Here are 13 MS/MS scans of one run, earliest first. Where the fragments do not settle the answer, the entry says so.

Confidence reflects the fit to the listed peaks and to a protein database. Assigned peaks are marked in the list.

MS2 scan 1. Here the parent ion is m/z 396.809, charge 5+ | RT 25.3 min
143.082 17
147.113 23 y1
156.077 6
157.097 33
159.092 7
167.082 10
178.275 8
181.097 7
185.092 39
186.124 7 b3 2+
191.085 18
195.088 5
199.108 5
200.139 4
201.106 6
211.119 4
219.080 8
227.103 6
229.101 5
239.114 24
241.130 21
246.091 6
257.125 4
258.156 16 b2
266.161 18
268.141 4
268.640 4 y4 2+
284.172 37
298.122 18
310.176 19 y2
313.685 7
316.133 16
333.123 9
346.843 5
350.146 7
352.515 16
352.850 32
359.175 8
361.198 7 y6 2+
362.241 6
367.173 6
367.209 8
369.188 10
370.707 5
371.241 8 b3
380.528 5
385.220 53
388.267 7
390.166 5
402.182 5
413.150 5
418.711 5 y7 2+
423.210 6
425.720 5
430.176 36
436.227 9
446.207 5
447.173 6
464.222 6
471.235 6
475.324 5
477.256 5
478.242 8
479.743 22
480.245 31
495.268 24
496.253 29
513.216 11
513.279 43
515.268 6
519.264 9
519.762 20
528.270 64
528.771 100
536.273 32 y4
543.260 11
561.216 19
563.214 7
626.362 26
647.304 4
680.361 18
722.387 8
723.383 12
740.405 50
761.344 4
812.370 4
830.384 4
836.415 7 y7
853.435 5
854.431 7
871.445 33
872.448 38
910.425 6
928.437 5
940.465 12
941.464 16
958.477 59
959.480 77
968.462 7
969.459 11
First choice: TRIQNMRMIDGKPEYK (0.90)
Elemental formula: C84H142N26O25S2
Likely also present: MPSMNIQTHK [z=3] - 229.101 -> b2, 284.172 -> y2, 316.133 -> b3, 385.220 -> y3, 447.173 -> b4, 513.279 -> y4, 561.216 -> b5, 626.362 -> y5, 740.405 -> y6, 871.445 -> y7, 958.477 -> y8

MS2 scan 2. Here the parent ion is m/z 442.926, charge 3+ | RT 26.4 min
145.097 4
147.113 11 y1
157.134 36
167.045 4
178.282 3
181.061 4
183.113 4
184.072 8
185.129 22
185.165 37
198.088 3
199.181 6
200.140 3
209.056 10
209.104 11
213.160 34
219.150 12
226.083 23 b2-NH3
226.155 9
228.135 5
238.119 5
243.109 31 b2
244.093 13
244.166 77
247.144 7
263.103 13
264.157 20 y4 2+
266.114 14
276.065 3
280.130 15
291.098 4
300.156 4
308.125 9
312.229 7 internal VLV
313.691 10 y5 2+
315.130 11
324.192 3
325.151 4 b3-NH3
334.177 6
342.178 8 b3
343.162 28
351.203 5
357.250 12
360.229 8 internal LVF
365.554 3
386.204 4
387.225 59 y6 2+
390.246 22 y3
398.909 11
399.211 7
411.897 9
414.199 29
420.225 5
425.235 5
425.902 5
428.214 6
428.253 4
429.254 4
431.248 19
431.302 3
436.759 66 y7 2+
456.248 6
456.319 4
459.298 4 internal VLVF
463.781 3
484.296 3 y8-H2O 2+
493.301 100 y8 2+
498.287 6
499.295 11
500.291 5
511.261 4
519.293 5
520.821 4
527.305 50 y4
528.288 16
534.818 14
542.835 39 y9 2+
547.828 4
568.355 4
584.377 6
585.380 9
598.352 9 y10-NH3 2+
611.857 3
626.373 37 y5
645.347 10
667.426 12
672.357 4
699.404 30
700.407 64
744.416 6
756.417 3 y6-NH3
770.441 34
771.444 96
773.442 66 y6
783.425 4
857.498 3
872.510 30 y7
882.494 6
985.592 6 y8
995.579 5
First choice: NQVLVFVHSRK (0.99)
Elemental formula: C60H99N19O15
Likely also present: IADQVIPK [z=2] - 185.129 -> b2, 244.166 -> y2, 300.156 -> b3, 357.250 -> y3, 428.214 -> b4, 456.319 -> y4, 584.377 -> y5, 699.404 -> y6, 770.441 -> y7

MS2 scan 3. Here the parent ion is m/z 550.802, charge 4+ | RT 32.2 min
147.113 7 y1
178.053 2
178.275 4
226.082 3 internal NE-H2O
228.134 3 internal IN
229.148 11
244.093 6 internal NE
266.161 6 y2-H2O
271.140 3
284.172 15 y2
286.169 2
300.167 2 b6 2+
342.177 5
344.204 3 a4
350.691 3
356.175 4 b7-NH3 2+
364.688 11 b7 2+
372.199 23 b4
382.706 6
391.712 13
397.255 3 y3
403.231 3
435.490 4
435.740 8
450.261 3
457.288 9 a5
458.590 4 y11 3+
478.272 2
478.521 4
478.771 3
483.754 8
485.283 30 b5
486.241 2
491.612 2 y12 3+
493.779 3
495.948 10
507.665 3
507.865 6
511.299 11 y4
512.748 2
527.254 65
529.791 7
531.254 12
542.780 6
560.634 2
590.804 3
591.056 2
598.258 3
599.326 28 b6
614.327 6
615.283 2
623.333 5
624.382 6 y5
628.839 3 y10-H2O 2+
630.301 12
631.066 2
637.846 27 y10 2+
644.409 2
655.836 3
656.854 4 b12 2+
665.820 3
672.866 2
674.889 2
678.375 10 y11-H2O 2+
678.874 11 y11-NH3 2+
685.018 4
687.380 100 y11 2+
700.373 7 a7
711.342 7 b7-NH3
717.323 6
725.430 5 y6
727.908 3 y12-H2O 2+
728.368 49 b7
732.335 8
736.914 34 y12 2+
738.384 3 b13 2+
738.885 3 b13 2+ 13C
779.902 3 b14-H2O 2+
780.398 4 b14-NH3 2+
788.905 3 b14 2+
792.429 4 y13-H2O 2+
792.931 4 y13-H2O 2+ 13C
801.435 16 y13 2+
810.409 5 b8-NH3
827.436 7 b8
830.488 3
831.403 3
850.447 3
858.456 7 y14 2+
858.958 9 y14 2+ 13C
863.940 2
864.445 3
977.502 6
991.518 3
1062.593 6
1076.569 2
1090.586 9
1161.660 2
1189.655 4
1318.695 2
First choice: GRSAINEVVTREYTINIHK (0.99)
Elemental formula: C95H158N30O30

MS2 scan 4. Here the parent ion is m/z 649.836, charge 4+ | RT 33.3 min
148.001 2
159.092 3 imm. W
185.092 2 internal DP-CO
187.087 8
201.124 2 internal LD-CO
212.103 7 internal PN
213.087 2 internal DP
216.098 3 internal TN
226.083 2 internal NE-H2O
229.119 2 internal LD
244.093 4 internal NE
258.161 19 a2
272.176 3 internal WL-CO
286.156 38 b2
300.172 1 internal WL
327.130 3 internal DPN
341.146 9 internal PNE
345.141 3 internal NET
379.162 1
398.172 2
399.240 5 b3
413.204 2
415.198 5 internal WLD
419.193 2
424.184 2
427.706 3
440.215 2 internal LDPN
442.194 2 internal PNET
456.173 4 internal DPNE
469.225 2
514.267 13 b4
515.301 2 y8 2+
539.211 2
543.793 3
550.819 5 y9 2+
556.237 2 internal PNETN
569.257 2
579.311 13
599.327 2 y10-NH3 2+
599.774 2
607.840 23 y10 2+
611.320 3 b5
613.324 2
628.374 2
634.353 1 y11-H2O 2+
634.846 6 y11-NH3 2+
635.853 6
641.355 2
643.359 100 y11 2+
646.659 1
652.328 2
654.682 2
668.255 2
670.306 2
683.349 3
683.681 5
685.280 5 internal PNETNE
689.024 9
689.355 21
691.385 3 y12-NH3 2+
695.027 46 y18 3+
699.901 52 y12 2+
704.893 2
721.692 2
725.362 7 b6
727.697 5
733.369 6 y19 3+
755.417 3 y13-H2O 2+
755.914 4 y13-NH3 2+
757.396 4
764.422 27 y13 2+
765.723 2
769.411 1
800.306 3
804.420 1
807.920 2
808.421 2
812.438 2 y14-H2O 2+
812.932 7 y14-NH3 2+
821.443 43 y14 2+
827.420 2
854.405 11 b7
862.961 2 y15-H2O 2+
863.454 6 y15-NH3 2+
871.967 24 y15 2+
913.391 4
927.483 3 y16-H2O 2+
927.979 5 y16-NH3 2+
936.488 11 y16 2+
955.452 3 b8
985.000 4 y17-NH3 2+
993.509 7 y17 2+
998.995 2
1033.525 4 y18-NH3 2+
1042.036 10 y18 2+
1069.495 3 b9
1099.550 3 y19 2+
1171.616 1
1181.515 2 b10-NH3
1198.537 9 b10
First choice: VWLDPNETNEIANANSRQQIRK (0.99)
Elemental formula: C110H178N36O37

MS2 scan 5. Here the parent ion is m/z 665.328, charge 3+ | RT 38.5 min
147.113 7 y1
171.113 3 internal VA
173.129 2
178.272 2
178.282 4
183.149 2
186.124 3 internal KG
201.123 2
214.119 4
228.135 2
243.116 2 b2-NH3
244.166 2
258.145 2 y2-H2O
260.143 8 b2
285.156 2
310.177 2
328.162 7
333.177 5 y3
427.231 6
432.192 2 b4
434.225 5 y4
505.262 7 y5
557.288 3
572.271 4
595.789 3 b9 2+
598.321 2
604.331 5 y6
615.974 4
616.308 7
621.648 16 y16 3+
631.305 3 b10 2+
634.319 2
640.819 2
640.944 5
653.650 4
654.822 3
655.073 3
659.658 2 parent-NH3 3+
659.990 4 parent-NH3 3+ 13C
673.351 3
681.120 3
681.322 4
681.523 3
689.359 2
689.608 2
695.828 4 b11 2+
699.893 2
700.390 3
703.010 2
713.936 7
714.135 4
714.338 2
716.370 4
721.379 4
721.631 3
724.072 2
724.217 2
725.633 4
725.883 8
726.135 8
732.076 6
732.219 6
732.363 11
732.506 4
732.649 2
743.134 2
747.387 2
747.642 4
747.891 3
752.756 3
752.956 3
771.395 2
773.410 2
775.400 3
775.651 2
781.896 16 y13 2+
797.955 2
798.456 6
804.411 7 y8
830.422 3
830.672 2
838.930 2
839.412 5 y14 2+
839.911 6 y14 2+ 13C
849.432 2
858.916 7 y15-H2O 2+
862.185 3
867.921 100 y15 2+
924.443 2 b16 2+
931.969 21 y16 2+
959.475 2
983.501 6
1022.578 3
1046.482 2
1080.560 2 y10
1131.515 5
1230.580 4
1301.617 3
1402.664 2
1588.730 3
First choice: MKGDYYRYLAEVATGEK (0.99)
Elemental formula: C89H136N22O28S

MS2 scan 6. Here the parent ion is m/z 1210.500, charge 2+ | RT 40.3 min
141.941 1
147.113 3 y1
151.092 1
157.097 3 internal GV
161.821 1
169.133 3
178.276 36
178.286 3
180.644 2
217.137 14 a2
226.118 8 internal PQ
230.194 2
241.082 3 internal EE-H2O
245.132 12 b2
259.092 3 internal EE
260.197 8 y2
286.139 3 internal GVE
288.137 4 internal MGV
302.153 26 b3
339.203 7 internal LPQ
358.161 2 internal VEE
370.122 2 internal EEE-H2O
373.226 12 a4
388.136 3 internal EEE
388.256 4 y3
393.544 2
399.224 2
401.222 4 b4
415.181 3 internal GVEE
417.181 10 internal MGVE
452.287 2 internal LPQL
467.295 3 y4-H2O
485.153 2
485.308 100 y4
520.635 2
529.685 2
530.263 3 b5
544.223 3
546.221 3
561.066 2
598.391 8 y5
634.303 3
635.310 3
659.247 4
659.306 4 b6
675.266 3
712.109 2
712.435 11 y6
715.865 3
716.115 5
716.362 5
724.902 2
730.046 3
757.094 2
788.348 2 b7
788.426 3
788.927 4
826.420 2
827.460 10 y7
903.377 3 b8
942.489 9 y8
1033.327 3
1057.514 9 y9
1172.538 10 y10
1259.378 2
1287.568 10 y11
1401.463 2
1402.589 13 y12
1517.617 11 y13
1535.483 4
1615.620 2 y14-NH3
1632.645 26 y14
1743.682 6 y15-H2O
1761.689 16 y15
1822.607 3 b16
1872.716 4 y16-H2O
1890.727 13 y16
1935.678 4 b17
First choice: IMGVEEEDDDDDDDDNLPQLK (0.99)
Elemental formula: C97H150N24O46S

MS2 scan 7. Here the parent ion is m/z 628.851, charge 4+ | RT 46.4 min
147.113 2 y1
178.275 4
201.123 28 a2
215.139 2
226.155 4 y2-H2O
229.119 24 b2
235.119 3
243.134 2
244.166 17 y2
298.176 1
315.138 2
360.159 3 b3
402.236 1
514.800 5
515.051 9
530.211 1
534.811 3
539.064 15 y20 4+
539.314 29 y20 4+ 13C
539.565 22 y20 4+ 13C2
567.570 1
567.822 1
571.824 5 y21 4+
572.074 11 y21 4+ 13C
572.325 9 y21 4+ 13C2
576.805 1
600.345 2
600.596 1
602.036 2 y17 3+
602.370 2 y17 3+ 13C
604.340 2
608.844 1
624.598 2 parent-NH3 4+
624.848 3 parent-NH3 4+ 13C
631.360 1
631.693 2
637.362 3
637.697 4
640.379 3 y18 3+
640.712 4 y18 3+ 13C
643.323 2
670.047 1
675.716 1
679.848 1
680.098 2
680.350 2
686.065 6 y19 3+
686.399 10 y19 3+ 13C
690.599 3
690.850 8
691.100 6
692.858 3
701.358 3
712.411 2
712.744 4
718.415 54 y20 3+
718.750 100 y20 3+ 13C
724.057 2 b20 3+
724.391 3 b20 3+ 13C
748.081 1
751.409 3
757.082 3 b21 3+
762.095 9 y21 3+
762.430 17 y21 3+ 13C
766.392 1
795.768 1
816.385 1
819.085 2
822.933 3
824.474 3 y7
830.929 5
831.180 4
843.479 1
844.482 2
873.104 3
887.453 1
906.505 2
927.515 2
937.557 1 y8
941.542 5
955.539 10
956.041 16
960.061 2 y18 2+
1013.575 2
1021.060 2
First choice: DLMPHDLARAALTGLLHRTSVPK (0.90)
Elemental formula: C110H186N34O31S

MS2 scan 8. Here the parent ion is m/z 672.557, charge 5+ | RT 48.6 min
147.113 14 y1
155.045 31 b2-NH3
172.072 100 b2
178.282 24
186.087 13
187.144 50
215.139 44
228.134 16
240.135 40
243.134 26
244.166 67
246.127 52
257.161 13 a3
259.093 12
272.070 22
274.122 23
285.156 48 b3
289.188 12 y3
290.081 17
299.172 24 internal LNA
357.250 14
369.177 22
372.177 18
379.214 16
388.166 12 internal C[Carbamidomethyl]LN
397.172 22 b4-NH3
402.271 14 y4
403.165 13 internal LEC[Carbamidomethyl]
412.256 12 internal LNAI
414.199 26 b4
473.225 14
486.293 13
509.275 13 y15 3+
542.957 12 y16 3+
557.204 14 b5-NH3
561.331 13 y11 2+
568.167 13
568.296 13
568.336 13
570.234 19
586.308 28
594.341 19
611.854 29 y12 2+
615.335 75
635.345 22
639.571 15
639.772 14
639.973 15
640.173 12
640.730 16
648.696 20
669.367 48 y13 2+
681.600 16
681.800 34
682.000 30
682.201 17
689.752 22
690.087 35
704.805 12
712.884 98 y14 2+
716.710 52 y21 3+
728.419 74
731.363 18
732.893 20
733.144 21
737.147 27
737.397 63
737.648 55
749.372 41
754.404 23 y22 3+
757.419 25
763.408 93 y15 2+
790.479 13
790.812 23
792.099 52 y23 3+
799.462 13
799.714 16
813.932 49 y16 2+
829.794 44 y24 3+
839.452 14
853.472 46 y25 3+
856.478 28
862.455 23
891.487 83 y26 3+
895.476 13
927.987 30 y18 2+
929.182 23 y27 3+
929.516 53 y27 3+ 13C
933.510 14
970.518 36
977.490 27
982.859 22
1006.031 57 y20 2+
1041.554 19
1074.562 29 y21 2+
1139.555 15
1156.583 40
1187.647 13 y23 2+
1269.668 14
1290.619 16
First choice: GNLEC[Carbamidomethyl]LNAILIHGVDITTSDTAGRNALHLAAK (0.99)
Elemental formula: C143H240N44O47S

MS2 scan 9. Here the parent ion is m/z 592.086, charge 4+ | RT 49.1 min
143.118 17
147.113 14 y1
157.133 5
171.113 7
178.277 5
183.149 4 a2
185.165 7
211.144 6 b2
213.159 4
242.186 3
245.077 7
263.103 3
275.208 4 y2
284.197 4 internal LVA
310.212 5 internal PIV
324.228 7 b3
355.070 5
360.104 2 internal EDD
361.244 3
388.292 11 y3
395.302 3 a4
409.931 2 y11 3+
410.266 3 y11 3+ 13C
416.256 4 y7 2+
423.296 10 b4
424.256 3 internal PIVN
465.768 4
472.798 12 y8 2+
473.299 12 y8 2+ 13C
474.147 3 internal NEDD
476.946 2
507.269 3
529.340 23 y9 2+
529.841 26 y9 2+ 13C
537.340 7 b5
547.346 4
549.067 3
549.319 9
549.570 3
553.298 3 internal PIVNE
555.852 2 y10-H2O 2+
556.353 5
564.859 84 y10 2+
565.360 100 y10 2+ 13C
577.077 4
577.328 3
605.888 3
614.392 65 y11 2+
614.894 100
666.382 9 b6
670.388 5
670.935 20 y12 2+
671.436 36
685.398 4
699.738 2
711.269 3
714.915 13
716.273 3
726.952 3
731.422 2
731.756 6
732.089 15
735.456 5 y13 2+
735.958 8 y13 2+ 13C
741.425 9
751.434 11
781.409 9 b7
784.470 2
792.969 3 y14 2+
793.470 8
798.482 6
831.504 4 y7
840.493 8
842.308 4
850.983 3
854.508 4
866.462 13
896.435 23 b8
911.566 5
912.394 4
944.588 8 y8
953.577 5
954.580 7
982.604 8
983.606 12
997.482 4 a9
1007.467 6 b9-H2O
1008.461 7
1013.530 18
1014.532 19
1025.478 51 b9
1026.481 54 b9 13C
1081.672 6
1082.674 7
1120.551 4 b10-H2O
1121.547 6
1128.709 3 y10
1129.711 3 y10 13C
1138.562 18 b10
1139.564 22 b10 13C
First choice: LPIVNEDDELVAIIARTDLKK (0.90)
Elemental formula: C105H181N27O34

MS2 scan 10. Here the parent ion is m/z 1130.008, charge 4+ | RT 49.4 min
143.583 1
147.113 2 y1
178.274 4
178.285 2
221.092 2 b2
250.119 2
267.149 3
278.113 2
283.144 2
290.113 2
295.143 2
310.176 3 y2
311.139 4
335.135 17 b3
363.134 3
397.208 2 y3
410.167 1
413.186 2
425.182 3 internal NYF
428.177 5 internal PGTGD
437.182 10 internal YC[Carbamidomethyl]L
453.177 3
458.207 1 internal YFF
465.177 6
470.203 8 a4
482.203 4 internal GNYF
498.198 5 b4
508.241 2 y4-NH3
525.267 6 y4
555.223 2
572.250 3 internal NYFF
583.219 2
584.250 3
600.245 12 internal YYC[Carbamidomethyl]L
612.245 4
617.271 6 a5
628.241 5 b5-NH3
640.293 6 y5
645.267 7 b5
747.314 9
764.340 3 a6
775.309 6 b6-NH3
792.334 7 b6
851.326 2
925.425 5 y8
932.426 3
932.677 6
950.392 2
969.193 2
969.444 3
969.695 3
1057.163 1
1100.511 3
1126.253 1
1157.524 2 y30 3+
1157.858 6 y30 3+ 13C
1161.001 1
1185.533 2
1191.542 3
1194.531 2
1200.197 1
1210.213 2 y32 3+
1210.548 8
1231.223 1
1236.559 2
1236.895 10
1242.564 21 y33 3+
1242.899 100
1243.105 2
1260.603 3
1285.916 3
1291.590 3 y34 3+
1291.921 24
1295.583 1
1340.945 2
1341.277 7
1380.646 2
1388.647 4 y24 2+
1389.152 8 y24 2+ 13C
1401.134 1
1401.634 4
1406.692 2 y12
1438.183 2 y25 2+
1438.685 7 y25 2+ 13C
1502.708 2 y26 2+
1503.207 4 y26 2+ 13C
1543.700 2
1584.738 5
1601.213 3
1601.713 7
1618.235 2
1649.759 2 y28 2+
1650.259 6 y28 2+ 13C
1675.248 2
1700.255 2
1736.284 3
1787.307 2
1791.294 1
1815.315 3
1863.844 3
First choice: YGNYFFPGTGDMYEVGAESGRYYC[Carbamidomethyl]LNVPLRDGIDDQSYK (0.90)
Elemental formula: C202H286N50O65S2

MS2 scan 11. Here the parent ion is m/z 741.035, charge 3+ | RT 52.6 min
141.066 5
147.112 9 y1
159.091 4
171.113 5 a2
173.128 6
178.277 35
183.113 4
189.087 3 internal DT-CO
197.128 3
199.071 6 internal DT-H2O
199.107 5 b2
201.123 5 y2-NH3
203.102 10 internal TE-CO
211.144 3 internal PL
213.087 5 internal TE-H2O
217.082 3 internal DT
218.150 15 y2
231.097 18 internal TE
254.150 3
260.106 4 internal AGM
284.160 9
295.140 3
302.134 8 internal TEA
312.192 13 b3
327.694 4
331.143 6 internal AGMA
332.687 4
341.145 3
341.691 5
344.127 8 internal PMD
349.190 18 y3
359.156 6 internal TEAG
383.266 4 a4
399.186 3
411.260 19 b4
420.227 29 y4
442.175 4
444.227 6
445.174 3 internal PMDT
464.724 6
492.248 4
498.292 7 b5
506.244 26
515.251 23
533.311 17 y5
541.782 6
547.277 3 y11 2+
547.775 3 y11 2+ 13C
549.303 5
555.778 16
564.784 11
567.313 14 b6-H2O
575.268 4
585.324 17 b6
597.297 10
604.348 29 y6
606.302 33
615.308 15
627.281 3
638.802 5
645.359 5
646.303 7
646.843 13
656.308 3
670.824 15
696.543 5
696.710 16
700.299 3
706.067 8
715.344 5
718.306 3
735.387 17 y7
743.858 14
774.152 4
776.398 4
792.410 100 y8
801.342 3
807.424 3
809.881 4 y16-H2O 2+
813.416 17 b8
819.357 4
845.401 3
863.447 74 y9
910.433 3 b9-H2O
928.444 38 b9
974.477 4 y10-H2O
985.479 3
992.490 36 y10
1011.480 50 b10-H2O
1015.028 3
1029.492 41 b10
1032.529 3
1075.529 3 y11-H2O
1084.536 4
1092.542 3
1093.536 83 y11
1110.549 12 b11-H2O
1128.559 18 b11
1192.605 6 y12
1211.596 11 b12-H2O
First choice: TPLVSSPMDTVTEAGMAIAMAK (0.55); alternatively PTLVSSPMDTVTEAGMAIAMAK (0.40)

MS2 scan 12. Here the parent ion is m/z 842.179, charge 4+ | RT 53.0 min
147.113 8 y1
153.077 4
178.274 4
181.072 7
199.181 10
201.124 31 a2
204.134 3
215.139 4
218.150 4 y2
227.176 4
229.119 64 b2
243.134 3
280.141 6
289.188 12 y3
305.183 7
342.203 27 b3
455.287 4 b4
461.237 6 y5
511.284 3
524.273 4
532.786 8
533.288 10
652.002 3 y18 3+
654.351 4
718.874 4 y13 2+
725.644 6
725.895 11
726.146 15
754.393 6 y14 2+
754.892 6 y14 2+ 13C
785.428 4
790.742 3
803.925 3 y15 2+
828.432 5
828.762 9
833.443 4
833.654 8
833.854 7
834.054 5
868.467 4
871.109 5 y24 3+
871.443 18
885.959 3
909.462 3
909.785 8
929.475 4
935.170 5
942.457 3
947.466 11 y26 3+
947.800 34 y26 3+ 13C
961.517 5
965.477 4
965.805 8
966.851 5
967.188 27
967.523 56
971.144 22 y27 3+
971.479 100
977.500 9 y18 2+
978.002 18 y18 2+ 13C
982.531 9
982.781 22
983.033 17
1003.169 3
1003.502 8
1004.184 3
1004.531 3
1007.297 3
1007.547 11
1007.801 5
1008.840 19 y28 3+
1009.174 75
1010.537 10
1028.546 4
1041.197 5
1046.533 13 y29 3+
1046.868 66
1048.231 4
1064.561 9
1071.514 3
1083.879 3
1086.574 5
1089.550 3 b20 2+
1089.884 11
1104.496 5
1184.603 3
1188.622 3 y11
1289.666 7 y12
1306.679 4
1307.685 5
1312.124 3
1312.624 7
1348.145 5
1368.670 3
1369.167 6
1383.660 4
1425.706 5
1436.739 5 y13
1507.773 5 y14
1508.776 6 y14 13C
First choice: VEIIANDQGNRTTPSYVAFTDTERLIGDAAK (0.99)
Elemental formula: C145H233N41O51

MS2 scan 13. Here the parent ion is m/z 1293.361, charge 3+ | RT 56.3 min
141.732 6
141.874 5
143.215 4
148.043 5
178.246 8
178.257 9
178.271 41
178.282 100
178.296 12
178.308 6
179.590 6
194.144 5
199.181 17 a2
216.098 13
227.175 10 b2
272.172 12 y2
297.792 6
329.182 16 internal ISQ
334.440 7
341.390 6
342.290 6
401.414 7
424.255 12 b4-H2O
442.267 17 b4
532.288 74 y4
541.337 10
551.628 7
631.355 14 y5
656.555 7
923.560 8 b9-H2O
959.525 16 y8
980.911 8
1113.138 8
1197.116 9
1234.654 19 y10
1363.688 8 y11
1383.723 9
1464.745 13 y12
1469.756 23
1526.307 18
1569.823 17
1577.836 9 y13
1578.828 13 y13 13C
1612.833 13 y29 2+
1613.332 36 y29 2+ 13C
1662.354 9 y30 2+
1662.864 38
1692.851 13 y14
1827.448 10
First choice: LISQIVSSITASLRFDGALNVDLTEFQTNLVPYPR (0.90)
Elemental formula: C175H281N45O54

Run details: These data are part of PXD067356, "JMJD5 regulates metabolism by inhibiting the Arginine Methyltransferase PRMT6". Species in the dataset: Homo sapiens and Mus musculus. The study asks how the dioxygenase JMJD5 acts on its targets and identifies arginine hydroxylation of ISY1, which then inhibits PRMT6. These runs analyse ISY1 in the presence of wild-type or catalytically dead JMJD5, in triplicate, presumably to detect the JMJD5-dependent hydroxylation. The sample: genotype: JMJD5 catalytically dead mutant. The protease here was trypsin. Data were collected with HCD fragmentation on Orbitrap Fusion Lumos.